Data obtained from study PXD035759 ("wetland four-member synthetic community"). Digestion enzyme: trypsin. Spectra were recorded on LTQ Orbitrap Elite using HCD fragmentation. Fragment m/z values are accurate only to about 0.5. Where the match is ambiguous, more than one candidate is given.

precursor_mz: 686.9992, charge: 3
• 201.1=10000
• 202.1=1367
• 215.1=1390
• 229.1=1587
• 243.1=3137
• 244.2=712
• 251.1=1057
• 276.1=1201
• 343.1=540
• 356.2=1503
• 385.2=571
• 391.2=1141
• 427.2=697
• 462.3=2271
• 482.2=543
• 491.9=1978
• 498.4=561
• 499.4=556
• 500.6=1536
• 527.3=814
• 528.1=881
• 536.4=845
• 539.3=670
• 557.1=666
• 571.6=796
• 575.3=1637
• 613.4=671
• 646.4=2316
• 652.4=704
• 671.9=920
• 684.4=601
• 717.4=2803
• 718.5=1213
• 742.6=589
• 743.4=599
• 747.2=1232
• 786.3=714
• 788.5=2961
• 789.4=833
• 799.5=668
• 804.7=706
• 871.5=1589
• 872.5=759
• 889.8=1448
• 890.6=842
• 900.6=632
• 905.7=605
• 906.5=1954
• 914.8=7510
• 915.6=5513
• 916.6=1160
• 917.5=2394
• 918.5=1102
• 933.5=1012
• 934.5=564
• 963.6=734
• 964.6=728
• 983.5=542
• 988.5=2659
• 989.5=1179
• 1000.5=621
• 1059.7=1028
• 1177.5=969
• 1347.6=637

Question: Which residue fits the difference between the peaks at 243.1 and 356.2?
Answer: Subtraction gives 113.1, which matches the residue mass of leucine or isoleucine (L/I) (113.1).

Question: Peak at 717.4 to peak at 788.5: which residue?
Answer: For a gap of 71.1, the match is alanine (A), with residue mass 71.0.

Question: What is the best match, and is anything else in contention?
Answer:
  IEIAADADNSAAEAAALADEK (secure, 99%)

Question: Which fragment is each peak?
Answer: [(215.1, "a2"), (243.1, "b2"), (276.1, "y2"), (356.2, "b3"), (391.2, "y3"), (427.2, "b4"), (462.3, "y4"), (491.9, "b10-H2O++"), (498.4, "b5"), (500.6, "b10++"), (527.3, "b11-H2O++"), (536.4, "b11++"), (575.3, "y5"), (613.4, "b6"), (646.4, "y6"), (671.9, "b14++"), (684.4, "b7"), (717.4, "y7"), (718.5, "y7 iso1"), (788.5, "y8"), (789.4, "y8 iso1"), (917.5, "y9"), (918.5, "y9 iso1"), (983.5, "b10-NH3"), (988.5, "y10"), (989.5, "y10 iso1"), (1000.5, "b10")]

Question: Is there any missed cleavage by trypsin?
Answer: Missed cleavages: none.

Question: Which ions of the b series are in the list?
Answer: b2, b3, b4, b5, b6, b7, b10, b11 and b14.

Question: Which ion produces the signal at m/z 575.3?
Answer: m/z 575.3 is identified as y5, representing the last 5 residues (LADEK), charge 1+.

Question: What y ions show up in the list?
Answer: y2, y3, y4, y5, y6, y7, y8, y9 and y10.